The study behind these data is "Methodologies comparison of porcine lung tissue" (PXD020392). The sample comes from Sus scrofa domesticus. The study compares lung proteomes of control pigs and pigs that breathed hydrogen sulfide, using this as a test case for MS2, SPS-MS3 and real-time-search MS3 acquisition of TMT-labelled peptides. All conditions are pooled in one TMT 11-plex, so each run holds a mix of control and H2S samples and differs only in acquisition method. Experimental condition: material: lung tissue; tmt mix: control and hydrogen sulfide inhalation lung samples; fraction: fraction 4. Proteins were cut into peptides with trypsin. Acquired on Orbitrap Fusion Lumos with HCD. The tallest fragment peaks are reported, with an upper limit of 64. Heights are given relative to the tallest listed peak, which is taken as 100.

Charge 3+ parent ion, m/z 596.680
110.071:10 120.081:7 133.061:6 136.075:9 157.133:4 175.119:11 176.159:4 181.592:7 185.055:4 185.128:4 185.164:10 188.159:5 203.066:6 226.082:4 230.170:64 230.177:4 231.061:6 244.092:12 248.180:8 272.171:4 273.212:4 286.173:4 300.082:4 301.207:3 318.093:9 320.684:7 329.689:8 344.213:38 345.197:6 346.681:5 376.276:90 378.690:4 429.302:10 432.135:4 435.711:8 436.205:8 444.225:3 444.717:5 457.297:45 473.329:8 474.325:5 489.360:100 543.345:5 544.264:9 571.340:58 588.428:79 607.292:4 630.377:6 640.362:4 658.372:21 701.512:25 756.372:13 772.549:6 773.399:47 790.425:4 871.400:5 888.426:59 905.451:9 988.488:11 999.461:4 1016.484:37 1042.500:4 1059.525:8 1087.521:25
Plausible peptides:
- (+229.16)-NLNSDDQAIVLK(+229.16), confident
PTMs: a TMT 6/10/11-plex tag on the N-terminus and a TMT 6/10/11-plex tag on K12
Theoretical neutral mass: 1787.0195 Da
Bonds covered: 11 of 11
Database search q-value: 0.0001
Neutral mass: 1787.018 Da
Order not shown by the fragments: none
Peak labels:
* 157.133 = int. AI-28
* 185.055 = int. SD-18
* 185.128 = int. AI
* 203.066 = int. SD
* 230.170 = intact tag
* 231.061 = int. DD
* 244.092 = int. DQ
* 300.082 = int. SDD-18
* 318.093 = int. SDD
* 344.213 = b1
* 376.276 = y1
* 429.302 = a2
* 432.135 = int. NSDD
* 457.297 = b2
* 489.360 = y2
* 543.345 = a3
* 571.340 = b3
* 588.428 = y3
* 630.377 = a4
* 640.362 = b4-18
* 658.372 = b4
* 701.512 = y4
* 756.372 = b5-17
* 772.549 = y5
* 773.399 = b5
* 871.400 = b6-17
* 888.426 = b6
* 988.488 = a7
* 999.461 = b7-17
* 1016.484 = b7
* 1059.525 = a8
* 1087.521 = b8